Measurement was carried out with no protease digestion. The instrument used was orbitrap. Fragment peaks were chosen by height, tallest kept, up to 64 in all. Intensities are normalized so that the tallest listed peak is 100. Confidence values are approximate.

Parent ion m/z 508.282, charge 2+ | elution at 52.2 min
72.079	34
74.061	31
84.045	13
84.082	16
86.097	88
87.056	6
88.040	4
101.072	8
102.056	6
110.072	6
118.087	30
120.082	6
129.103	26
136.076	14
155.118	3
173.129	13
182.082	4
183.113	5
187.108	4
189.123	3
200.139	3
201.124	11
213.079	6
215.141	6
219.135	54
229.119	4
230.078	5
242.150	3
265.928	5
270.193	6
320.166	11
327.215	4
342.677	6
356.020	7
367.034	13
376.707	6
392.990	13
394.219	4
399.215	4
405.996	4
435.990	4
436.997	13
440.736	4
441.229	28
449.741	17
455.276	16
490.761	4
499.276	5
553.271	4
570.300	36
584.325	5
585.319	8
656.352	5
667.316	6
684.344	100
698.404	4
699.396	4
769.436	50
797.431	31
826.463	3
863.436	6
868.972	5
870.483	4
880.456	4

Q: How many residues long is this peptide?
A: Number of residues: 9.

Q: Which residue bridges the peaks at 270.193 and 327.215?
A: The gap comes to 57.022. The residue that fits is glycine (G), residue mass 57.021.

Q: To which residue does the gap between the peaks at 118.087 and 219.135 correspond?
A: The gap is 101.048, which matches threonine (T), residue mass 101.048.

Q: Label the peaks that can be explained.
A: 118.087 is y1 +V; 219.135 is y2 +T; 270.193 is b2 +RL; 327.215 is b3 +G; 455.276 is b4 +Q; 570.300 is b5 +D; 684.344 is b6 +N; 342.677 is b6²⁺; 797.431 is b7 +I; 399.215 is b7²⁺; 449.741 is b8²⁺ +T; 201.124 is y2-H2O; 553.271 is b5-NH3; 667.316 is b6-NH3; 880.456 is b8-H2O; 440.736 is b8-H2O²⁺; 441.229 is b8-NH3²⁺; 656.352 is a6; 769.436 is a7; 499.276 is parent-H2O²⁺; 215.141 is internal-IT; 230.078 is internal-DN; 72.079 is V immonium; 74.061 is T immonium; 84.045 is Q-NH3 immonium; 86.097 is L/I immonium; 87.056 is N immonium; 88.040 is D immonium; 101.072 is Q immonium

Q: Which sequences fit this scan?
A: RLGQDNITV - almost certain

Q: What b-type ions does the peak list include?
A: b2, b3, b4, b5, b6, b7 and b8.